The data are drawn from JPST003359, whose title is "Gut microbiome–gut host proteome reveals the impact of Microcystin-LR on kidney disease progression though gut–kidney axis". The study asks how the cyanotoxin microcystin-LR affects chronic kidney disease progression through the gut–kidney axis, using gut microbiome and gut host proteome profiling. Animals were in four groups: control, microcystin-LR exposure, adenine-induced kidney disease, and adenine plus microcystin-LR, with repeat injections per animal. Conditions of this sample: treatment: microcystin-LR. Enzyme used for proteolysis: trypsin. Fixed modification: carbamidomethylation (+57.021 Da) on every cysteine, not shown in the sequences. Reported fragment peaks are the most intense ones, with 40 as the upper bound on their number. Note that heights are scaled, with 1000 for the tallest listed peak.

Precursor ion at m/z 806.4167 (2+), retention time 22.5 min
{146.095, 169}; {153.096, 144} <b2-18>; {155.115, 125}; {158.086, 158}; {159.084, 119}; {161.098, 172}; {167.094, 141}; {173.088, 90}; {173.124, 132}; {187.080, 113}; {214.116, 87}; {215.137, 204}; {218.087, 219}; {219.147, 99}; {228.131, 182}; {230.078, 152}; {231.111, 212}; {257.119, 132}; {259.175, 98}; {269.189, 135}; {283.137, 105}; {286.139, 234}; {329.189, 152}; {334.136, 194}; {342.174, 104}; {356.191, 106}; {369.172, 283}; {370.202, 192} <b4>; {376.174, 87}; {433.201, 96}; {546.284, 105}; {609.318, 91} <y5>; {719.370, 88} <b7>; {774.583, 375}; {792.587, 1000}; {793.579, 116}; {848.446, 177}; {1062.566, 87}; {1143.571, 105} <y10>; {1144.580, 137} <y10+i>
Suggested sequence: LGAQVSYNGLSFSIR, probability 0.90
Molecular formula: C72H114N20O22; Calculated mass: 1610.8417 Da; Matched intensity: 11%; Bond coverage: 4 of 14; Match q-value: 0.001; Order not shown by the fragments: L1-Q4, S6-Y7, N8-L10, S11-R15